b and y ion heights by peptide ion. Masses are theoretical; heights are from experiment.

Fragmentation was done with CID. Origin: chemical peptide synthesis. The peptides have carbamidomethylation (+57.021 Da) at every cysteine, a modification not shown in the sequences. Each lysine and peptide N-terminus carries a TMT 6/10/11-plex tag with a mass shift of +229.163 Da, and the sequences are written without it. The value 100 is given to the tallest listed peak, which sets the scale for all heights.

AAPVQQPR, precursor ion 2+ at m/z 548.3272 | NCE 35
{175.119, 11} = y1+
{272.172, 16} = y2+
{301.207, 48} = b1+
{362.709, 2} = y6++
{372.244, 72} = b2+
{398.227, 3} = y7++
{400.230, 8} = y3+
{469.297, 18} = b3+
{528.289, 15} = y4+
{568.366, 30} = b4+
{627.357, 5} = y5+
{696.424, 39} = b5+
{724.410, 100} = y6+
{795.447, 52} = y7+
{824.483, 66} = b6+
{921.536, 33} = b7+

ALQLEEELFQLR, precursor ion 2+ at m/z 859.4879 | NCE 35
{288.203, 4} = y2+
{301.207, 42} = b1+
{414.291, 48} = b2+
{416.262, 9} = y3+
{542.350, 90} = b3+
{563.330, 20} = y4+
{655.434, 47} = b4+
{676.414, 80} = y5+
{784.477, 76} = b5+
{805.457, 53} = y6+
{913.519, 57} = b6+
{934.499, 60} = y7+
{1042.562, 100} = b7+
{1063.542, 61} = y8+
{1155.646, 62} = b8+
{1176.626, 72} = y9+
{1302.714, 30} = b9+
{1304.684, 47} = y10+
{1417.769, 61} = y11+
{1430.773, 22} = b10+
{1543.857, 18} = b11+

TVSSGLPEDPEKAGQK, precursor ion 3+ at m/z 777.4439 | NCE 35
{376.276, 2} = y1+
{430.286, 1} = b2+
{495.329, 7} = y5++
{517.318, 1} = b3+
{561.356, 2} = y3+
{604.350, 1} = b4+
{608.377, 100} = y7++
{632.393, 2} = y4+
{661.372, 5} = b5+
{665.890, 2} = y8++
{849.969, 2} = b12++
{863.991, 1} = y12++
{885.488, 3} = b13++
{907.507, 2} = y13++
{951.023, 4} = y14++
{978.028, 2} = b15++
{1000.551, 4} = b8+
{1115.578, 35} = b9+
{1215.746, 1} = y7+

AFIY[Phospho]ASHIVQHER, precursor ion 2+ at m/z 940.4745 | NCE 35
{301.207, 15} = b1+
{304.162, 2} = y2+
{441.220, 5} = y3+
{448.276, 24} = b2+
{538.783, 2} = y9++
{561.360, 21} = b3+
{569.279, 15} = y4+
{606.804, 3} = b8++
{660.298, 3} = y10++
{668.347, 34} = y5+
{720.368, 6} = b10++
{781.432, 19} = y6+
{788.897, 4} = b11++
{790.375, 11} = y12++
{804.389, 28} = b4+
{853.419, 27} = b12++
{875.427, 36} = b5+
{918.490, 100} = y7+
{962.459, 9} = b6+
{1005.522, 16} = y8+
{1076.560, 21} = y9+
{1099.517, 13} = b7+
{1212.602, 21} = b8+
{1311.670, 24} = b9+
{1319.589, 18} = y10+
{1432.673, 14} = y11+
{1439.729, 10} = b10+
{1576.787, 4} = b11+
{1579.742, 12} = y12+
{1705.830, 15} = b12+

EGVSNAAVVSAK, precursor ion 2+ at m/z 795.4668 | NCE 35
{359.213, 27} = b1+
{376.276, 42} = y1+
{416.234, 26} = b2+
{447.313, 32} = y2+
{515.303, 44} = b3+
{534.345, 100} = y3+
{602.335, 20} = b4+
{633.413, 80} = y4+
{716.378, 38} = b5+
{732.482, 45} = y5+
{787.415, 67} = b6+
{803.519, 31} = y6+
{858.452, 64} = b7+
{874.556, 26} = y7+
{957.520, 74} = b8+
{988.599, 20} = y8+
{1056.589, 59} = b9+
{1075.631, 58} = y9+
{1143.621, 17} = b10+
{1174.699, 6} = y10+
{1214.658, 11} = b11+
{1231.721, 30} = y11+

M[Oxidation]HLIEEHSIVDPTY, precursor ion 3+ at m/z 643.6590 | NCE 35
{283.129, 2} = y2+
{314.178, 2} = b3++
{380.182, 9} = y3+
{495.209, 9} = y4+
{499.763, 1} = b6++
{514.265, 3} = b2+
{530.751, 1} = y9++
{568.292, 20} = b7++
{594.277, 3} = y5+
{595.272, 1} = y10++
{611.808, 4} = b8++
{627.349, 2} = b3+
{668.350, 9} = b9++
{717.884, 57} = b10++
{775.398, 100} = b11++
{776.886, 19} = y13++
{823.924, 9} = b12++
{869.475, 1} = b5+
{874.448, 61} = b13++

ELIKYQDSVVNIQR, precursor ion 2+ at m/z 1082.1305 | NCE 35
{359.213, 4} = b1+
{416.262, 2} = y3+
{472.297, 5} = b2+
{530.305, 5} = y4+
{585.381, 7} = b3+
{629.373, 6} = y5+
{674.897, 4} = b7++
{718.414, 3} = b8++
{728.441, 2} = y6+
{767.948, 5} = b9++
{789.944, 7} = y11++
{815.473, 86} = y7+
{817.482, 6} = b10++
{846.486, 2} = y12++
{874.503, 11} = b11++
{903.028, 26} = y13++
{930.500, 12} = y8+
{942.639, 17} = b4+
{995.075, 9} = b13++
{1058.559, 9} = y9+
{1105.702, 8} = b5+
{1221.622, 18} = y10+
{1233.761, 6} = b6+
{1348.788, 100} = b7+
{1435.820, 4} = b8+
{1534.888, 6} = b9+
{1578.880, 14} = y11+
{1633.957, 8} = b10+
{1691.964, 5} = y12+
{1748.000, 5} = b11+
{1805.048, 5} = y13+
{1861.083, 4} = b12+
{1989.142, 11} = b13+

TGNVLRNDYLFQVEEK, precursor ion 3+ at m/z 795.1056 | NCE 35
{331.218, 1} = b1+
{376.276, 13} = y1+
{435.772, 4} = b6++
{492.793, 3} = b7++
{502.282, 3} = b3+
{505.318, 23} = y2+
{550.307, 100} = b8++
{601.351, 8} = b4+
{631.838, 11} = b9++
{634.361, 31} = y3+
{688.380, 24} = b10++
{714.435, 5} = b5+
{733.429, 23} = y4+
{757.390, 1} = y10++
{761.914, 30} = b11++
{825.944, 42} = b12++
{861.488, 13} = y5+
{870.536, 2} = b6+
{875.478, 19} = b13++
{891.983, 2} = y12++
{939.999, 24} = b14++
{941.517, 2} = y13++
{1004.521, 17} = b15++
{1008.556, 14} = y6+
{1027.049, 12} = y15++
{1099.606, 3} = b8+
{1121.640, 4} = y7+
{1262.669, 2} = b9+
{1284.704, 19} = y8+
{1375.753, 4} = b10+
{1399.731, 2} = y9+
{1522.822, 4} = b11+
{1749.948, 1} = b13+

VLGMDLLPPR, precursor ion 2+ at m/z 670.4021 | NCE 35
{272.172, 2} = y2+
{329.239, 25} = b1+
{369.224, 22} = y3+
{442.323, 15} = b2+
{482.309, 5} = y4+
{499.344, 7} = b3+
{506.286, 1} = y9++
{595.393, 100} = y5+
{630.385, 10} = b4+
{710.420, 6} = y6+
{745.412, 98} = b5+
{841.460, 5} = y7+
{858.496, 27} = b6+
{898.482, 22} = y8+
{971.580, 48} = b7+
{1011.566, 34} = y9+
{1068.632, 2} = b8+
{1165.685, 2} = b9+

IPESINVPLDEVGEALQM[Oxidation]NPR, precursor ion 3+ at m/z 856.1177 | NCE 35
{272.172, 10} = y2+
{343.254, 23} = b1+
{386.215, 19} = y3+
{516.251, 2} = y9++
{533.250, 21} = y4+
{565.785, 2} = y10++
{569.350, 4} = b3+
{630.306, 1} = y11++
{656.382, 3} = b4+
{661.309, 41} = y5+
{687.820, 1} = y12++
{769.466, 13} = b5+
{774.393, 25} = y6+
{792.888, 30} = y14++
{842.422, 2} = y15++
{845.430, 15} = y7+
{883.509, 10} = b6+
{899.444, 2} = y16++
{955.986, 2} = y17++
{974.472, 8} = y8+
{982.577, 100} = b7+
{1031.494, 28} = y9+
{1112.549, 3} = y20++
{1130.562, 4} = y10+
{1192.714, 5} = b9+
{1259.605, 1} = y11+
{1307.741, 2} = b10+
{1374.632, 2} = y12+
{1436.783, 3} = b11+
{1535.852, 3} = b12+
{1584.769, 5} = y14+
{1721.916, 1} = b14+
{1792.953, 1} = b15+
{1906.037, 1} = b16+

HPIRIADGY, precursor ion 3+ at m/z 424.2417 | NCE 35
{182.081, 26} = y1+
{184.118, 8} = b1++
{239.103, 12} = y2+
{289.187, 4} = b3++
{347.680, 1} = y6++
{354.130, 4} = y3+
{367.229, 100} = b1+
{404.222, 1} = y7++
{452.748, 49} = y8++
{459.298, 22} = b6++
{516.811, 61} = b7++
{538.251, 3} = y5+
{545.322, 84} = b8++
{694.352, 10} = y6+
{904.489, 2} = y8+

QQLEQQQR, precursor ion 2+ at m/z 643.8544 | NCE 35
{303.178, 7} = y2+
{358.229, 31} = b1+
{431.236, 7} = y3+
{465.244, 2} = y7++
{486.287, 36} = b2+
{559.295, 65} = y4+
{599.371, 34} = b3+
{688.337, 26} = y5+
{728.414, 100} = b4+
{801.421, 27} = y6+
{856.473, 38} = b5+
{929.480, 35} = y7+
{984.531, 18} = b6+
{1112.590, 20} = b7+

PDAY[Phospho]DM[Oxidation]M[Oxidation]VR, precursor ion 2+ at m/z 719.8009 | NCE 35
{274.187, 3} = y2+
{421.223, 3} = y3+
{442.250, 63} = b2+
{513.287, 4} = b3+
{568.258, 50} = y4+
{683.285, 1} = y5+
{756.317, 4} = b4+
{871.344, 100} = b5+
{926.315, 2} = y6+
{997.352, 36} = y7+
{1018.379, 5} = b6+
{1112.379, 1} = y8+
{1165.414, 4} = b7+
{1264.483, 8} = b8+

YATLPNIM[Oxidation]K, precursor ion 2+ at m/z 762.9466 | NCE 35
{375.723, 2} = y4++
{376.276, 18} = y1+
{393.234, 21} = b1+
{424.249, 1} = y5++
{464.271, 29} = b2+
{480.791, 7} = y6++
{523.311, 8} = y2+
{531.315, 1} = y7++
{565.318, 44} = b3+
{636.395, 1} = y3+
{678.402, 97} = b4+
{750.438, 3} = y4+
{775.455, 1} = b5+
{847.491, 100} = y5+
{889.498, 6} = b6+
{960.575, 16} = y6+
{1002.582, 12} = b7+
{1061.623, 24} = y7+
{1132.660, 18} = y8+
{1149.618, 12} = b8+